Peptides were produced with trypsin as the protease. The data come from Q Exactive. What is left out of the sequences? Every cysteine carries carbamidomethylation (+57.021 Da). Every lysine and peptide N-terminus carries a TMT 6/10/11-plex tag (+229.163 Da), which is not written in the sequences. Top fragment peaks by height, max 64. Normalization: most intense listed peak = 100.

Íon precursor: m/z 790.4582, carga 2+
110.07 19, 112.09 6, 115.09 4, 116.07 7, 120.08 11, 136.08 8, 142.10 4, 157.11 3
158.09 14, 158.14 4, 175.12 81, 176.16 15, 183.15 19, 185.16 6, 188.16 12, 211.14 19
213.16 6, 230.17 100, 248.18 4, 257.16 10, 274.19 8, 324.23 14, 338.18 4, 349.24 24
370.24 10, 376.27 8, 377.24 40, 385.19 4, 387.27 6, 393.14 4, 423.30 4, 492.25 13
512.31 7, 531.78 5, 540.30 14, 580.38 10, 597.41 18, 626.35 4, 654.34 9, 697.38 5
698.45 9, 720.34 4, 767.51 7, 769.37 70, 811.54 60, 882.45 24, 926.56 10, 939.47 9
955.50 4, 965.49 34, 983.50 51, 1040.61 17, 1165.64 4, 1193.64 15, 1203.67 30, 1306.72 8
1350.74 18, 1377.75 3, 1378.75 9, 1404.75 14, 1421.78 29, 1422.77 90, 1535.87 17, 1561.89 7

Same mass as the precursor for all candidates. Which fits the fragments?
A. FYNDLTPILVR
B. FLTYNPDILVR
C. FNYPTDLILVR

FYNDLTPILVR, option A. Matched b and y ions per candidate: 17 for A, 7 for B and 9 for C.

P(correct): 0.99
Annotated peaks: imm R-NH3 = 112.09 | imm F = 120.08 | imm Y = 136.08 | y1-H2O = 157.11 | y1-NH3 = 158.09 | y1 = 175.12 | int. PI-CO = 183.15 | int. LV-CO = 185.16 | int. PI = 211.14 | int. LV = 213.16 | whole tag = 230.17 | y2-NH3 = 257.16 | y2 = 274.19 | int. PIL = 324.23 | a1 = 349.24 | y3-NH3 = 370.24 | b1 = 377.24 | y3 = 387.27 | int. YND = 393.14 | int. PILV = 423.30 | a2 = 512.31 | b2 = 540.30 | y5-NH3 = 580.38 | y5 = 597.41 | a3 = 626.35 | b3 = 654.34 | y6 = 698.45 | b4 = 769.37 | y7 = 811.54 | b5 = 882.45 | y8 = 926.56 | a6 = 955.50 | b6-H2O = 965.49 | b6 = 983.50 | y9 = 1040.61 | a8 = 1165.64 | b8 = 1193.64 | y10 = 1203.67 | b9 = 1306.72